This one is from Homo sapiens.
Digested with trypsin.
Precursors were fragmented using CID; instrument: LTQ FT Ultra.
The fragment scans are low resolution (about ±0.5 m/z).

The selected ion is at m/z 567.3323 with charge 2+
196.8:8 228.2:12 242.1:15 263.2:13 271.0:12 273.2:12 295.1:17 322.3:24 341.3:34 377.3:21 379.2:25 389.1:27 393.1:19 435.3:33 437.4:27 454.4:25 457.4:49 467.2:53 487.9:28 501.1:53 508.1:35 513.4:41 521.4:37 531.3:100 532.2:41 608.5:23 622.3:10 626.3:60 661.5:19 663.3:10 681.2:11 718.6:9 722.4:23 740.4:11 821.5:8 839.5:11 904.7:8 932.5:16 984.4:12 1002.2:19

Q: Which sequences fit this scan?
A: GILQTLNVYL, firm

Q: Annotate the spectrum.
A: y2 295.1, y4 508.1, b5 513.4, b6 626.3, y6 722.4, b7 740.4, b8-H2O 821.5, b8 839.5, b9-H2O 984.4

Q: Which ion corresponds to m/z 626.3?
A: The identity of the m/z 626.3 peak is b6: the first 6 residues (GILQTL), charge 1+.